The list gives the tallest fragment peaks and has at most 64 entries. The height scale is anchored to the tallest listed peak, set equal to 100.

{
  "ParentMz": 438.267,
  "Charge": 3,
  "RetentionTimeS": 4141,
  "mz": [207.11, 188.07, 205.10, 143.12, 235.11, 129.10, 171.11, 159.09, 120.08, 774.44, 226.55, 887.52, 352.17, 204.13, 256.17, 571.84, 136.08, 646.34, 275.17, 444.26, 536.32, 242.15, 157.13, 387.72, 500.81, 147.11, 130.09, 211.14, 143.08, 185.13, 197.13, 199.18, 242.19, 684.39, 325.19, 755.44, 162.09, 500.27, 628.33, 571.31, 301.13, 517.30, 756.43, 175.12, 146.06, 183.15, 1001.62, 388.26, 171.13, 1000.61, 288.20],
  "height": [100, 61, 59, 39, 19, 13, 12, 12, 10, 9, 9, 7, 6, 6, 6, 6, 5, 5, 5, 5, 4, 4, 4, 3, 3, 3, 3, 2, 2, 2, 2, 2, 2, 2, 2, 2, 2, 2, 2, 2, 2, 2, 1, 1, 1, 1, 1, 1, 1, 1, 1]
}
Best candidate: GLAAILKEEIAGK [firm, 99%]
Elemental formula: C59H105N15O18 | Calculated monoisotopic mass: 1311.7762 Da | Taxon: Fervidobacterium pennivorans | Neutral mass: 1311.779 Da
Fragment assignments: 129.10: y1-H2O, 130.09: y1-NH3, 143.12: a2, 147.11: y1, 171.11: b2, 204.13: y2, 242.15: b3, 256.17: LAA internal, 275.17: y3, 387.72: y7^2, 388.26: y4, 444.26: y8^2, 500.27: y5-NH3, 500.81: y9^2, 517.30: y5, 536.32: y10^2, 571.84: y11^2, 628.33: y6-H2O, 646.34: y6, 756.43: y7-H2O, 774.44: y7, 887.52: y8, 1000.61: y9, 1001.62: y9 M+1

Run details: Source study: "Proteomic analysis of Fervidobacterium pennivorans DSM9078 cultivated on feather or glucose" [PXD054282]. Species sampled: Fervidobacterium pennivorans DSM 9078. Protein digestion was performed with trypsin. The instrument used was Orbitrap Exploris 480.